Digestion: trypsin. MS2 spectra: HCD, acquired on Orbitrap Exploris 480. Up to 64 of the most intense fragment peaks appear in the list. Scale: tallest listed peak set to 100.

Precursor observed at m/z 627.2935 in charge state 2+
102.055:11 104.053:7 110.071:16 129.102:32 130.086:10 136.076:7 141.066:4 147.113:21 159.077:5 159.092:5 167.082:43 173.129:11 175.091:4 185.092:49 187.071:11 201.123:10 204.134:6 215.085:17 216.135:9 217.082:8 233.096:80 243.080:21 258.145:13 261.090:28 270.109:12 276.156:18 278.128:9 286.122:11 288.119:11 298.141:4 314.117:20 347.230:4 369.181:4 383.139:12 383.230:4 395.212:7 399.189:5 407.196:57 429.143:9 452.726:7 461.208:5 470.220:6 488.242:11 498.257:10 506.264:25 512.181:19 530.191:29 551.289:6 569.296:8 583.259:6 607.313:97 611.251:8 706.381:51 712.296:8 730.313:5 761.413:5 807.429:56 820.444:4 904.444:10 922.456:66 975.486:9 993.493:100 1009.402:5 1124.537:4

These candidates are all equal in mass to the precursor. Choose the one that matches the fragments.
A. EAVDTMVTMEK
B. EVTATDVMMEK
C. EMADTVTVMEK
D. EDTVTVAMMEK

The answer is C, EMADTVTVMEK. Number of matched b and y ions: 5 for A, 4 for B, 11 for C and 4 for D.

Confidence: 99%
Annotation: a1 = 102.055, imm M = 104.053, y1-H2O = 129.102, y1-NH3 = 130.086, y1 = 147.113, AD-CO internal = 159.077, TV-CO internal = 173.129, AD internal = 187.071, TV internal = 201.123, DT internal = 217.082, a2 = 233.096, b2-H2O = 243.080, y2-H2O = 258.145, b2 = 261.090, ADT-H2O internal = 270.109, y2 = 276.156, ADT internal = 288.119, b3-H2O = 314.117, y7-H2O++ = 395.212, y3 = 407.196, b4-H2O = 429.143, y8-H2O++ = 452.726, TVME internal = 461.208, y9-H2O++ = 488.242, y4 = 506.264, b5-H2O = 530.191, y5 = 607.313, y6 = 706.381, b7-H2O = 730.313, y7 = 807.429, y8-H2O = 904.444, y8 = 922.456, y9-H2O = 975.486, y9 = 993.493, y10 = 1124.537